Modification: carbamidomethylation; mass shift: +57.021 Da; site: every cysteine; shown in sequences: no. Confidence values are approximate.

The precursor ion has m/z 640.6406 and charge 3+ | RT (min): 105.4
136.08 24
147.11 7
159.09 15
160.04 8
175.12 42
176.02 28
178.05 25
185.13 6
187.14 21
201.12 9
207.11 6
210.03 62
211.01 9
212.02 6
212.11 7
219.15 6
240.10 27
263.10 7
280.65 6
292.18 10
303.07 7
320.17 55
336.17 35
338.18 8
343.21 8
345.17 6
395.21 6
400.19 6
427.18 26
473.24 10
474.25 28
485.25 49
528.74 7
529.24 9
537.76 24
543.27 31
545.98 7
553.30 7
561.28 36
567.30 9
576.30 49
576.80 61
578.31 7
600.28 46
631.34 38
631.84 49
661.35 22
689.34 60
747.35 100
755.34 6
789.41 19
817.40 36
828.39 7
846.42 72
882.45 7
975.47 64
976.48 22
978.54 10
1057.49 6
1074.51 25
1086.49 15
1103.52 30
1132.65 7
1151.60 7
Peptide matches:
  RYPGSQQQEVFDFYR	99%
Bonds covered: 12 of 14 | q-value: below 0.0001 | Observed mass: 1918.900 Da | Order not fixed by the main ion series: R1-Y2, P3-G4
Peak identities: y5 at 747.35; y6 at 846.42; y7 at 975.47; b6 at 689.34; b2 at 320.17; y3 at 485.25; y4 at 600.28; y1 at 175.12; b7 at 817.40; b5 at 561.28; b6-H2O++ at 336.17; b5-H2O at 543.27; y8 at 1103.52; b4 at 474.25; b9 at 1074.51; b9++ at 537.76; imm(Y) at 136.08; a6 at 661.35; y8-NH3 at 1086.49; b8++ at 473.24; a2 at 292.18; b9-NH3++ at 529.24; y2 at 338.18; b9-H2O++ at 528.74; internal FD at 263.10; b6++ at 345.17; b9-NH3 at 1057.49; b3-NH3 at 400.19

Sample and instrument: The protease used was trypsin. MS used: Q Exactive.